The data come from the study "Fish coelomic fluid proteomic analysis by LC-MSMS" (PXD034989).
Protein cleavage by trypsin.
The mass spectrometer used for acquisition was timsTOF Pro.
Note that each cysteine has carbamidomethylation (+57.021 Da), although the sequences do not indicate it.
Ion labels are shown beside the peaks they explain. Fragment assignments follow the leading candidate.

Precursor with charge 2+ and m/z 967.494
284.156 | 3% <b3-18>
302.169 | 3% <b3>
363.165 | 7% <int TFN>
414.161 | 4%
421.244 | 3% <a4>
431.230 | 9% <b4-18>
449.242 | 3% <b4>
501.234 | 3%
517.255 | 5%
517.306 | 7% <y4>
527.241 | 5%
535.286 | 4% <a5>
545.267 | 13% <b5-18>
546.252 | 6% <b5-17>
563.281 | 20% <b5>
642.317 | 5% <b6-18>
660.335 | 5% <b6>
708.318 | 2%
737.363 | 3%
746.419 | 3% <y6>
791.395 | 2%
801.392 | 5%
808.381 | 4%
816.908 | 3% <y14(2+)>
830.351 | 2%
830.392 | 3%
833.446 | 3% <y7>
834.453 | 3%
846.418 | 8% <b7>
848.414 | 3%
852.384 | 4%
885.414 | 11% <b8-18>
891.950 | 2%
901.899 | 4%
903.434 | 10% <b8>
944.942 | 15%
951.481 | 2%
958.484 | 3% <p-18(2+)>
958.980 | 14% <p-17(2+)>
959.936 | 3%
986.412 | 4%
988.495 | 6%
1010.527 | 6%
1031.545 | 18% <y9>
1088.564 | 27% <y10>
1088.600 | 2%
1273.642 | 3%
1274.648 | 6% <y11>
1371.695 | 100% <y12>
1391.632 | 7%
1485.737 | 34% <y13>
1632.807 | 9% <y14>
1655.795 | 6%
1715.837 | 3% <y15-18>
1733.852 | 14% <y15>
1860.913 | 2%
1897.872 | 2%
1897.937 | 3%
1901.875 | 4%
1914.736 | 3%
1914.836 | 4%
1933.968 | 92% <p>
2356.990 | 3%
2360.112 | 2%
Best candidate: TVTFNPWGPTSTQQLTR
ID confidence: firm, 99%
Modified residues: none | Molecular formula: C86H132N24O27 | Cleavages seen: 10 of 16 | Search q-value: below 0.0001